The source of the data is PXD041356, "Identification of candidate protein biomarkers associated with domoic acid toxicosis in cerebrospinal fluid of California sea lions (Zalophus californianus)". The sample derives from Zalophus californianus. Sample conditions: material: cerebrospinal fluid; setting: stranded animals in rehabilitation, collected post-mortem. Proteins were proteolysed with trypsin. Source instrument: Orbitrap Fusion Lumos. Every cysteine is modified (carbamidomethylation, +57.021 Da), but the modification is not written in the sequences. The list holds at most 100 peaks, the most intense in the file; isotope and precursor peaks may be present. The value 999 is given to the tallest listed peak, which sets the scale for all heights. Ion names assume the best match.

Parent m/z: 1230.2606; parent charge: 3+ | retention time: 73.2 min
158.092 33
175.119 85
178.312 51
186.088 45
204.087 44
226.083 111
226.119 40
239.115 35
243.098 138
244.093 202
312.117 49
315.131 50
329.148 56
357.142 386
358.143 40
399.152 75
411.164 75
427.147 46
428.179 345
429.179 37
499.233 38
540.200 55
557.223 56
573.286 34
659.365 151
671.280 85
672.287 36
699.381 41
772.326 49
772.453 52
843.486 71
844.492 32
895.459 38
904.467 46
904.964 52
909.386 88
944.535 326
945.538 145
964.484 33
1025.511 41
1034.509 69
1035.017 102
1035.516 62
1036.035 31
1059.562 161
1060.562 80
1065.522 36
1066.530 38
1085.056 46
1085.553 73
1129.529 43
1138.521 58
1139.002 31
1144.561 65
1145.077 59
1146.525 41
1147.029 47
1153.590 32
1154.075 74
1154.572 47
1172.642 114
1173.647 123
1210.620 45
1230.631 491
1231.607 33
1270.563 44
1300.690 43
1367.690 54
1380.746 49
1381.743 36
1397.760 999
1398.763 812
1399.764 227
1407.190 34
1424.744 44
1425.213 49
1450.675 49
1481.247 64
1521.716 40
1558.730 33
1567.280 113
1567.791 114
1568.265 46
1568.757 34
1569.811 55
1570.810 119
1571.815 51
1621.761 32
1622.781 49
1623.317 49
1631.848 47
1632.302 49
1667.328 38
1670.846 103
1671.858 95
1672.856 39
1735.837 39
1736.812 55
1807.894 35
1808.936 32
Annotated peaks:
mz,ion
175.119,y1 +R
659.365,y5
772.453,y6 +I
843.486,y7 +A
944.535,y8 +T
1059.562,y9 +D
1172.642,y10 +L
1300.690,y11 +Q
1397.760,y12 +P
699.381,y12++
1569.811,y14 +GD
1670.846,y15 +T
1807.894,y16 +H
904.467,y16++
1034.509,y18++ +PY
1085.056,y19++ +T
1153.590,y20++ +H
243.098,b2 +[Acetyl]-AE
357.142,b3 +N
428.179,b4 +A
557.223,b5 +E
1270.563,b12
1621.761,b15 +LHT
1146.525,b21++
158.092,y1-NH3
1380.746,y12-NH3
895.459,y16-H2O++
1025.511,y18-H2O++
1144.561,y20-H2O++
1622.781,y29-NH3++
540.200,b5-NH3
1450.675,b27-NH3++
329.148,a3
186.088,internal-NA
226.083,internal-EN-H2O
226.119,internal-PQ
239.115,internal-HT
244.093,internal-EN
315.131,internal-ENA
411.164,internal-HTGD
499.233,internal-HTPY
671.280,internal-PYHTGD
358.143,b3 isotope
429.179,b4 isotope
672.287,internal-PYHTGD isotope
844.492,y7 isotope
904.964,y16++ isotope
945.538,y8 isotope
1035.017,y18++ isotope
1035.516,y18++ 2nd isotope
1060.562,y9 isotope
1085.553,y19++ isotope
1147.029,b21++ isotope
1173.647,y10 isotope
1381.743,y12-NH3 isotope
1398.763,y12 isotope
1399.764,y12 2nd isotope
1671.858,y15 isotope
1672.856,y15 2nd isotope
Suggested sequence: [Acetyl]-AENAEGDLNSNLLHTPYHTGDPQLDTAIGQWLR
Posterior probability: 0.99
Modifications: acetylation on the N-terminus | Molecular formula: C160H242N46O55 | Cleavages seen: 20 of 32 | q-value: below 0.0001 | Source protein: Glucose 1,6-bisphosphate synthase isoform X1 (PGM2L1, A0A6J2BUC2) | Location: 2-34 | Protein's organism: Zalophus californianus | Order not shown by the fragments: A1-E2, G6-L12, P16-Y17, G20-D21, G29-L32